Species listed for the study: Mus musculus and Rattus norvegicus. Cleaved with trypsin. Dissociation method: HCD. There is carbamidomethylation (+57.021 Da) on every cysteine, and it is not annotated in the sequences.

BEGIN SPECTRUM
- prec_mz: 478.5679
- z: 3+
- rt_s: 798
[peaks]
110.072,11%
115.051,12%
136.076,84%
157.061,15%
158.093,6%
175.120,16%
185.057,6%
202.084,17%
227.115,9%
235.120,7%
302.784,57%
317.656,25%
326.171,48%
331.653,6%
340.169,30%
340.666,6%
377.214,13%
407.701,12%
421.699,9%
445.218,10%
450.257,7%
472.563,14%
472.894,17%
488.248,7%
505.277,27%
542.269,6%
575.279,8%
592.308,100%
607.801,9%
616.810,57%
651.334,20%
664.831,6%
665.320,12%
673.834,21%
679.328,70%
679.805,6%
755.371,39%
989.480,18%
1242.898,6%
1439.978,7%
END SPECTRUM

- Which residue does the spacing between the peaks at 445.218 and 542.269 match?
  Gap: 97.051 | Match: proline (P) | Residue mass: 97.053

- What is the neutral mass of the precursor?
  In daltons, 1432.682, from (m/z − 1.00728) × 3.

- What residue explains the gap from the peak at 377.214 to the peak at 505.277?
  gap=128.063; residue=glutamine (Q); residue mass=128.059

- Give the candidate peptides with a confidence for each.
  SNSRPHYSQTTR, 99%

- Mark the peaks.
  110.072 (H immonium); 136.076 (Y immonium); 158.093 (y1-NH3); 175.120 (y1); 185.057 (b2-NH3); 202.084 (b2); 235.120 (internal PH); 331.653 (b6-NH3++); 340.169 (b6++); 377.214 (y3); 421.699 (b7++); 445.218 (b4); 472.563 (p-H2O+++); 472.894 (p-NH3+++); 488.248 (y4-NH3); 505.277 (y4); 542.269 (b5); 575.279 (y5-NH3); 592.308 (y5); 607.801 (y10-H2O++); 616.810 (y10++); 651.334 (a6); 664.831 (y11-H2O++); 665.320 (y11-NH3++); 673.834 (y11++); 679.328 (b6); 755.371 (y6); 989.480 (y8)

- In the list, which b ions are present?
  b2, b4, b5, b6 and b7.

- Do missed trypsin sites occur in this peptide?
  No.

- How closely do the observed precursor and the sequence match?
  We calculate m/z 478.5675, so the error is +0.8 ppm.

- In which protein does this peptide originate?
  Glutamate receptor-interacting protein 1 (Grip1, P97879, Rattus norvegicus), residues 942 to 953.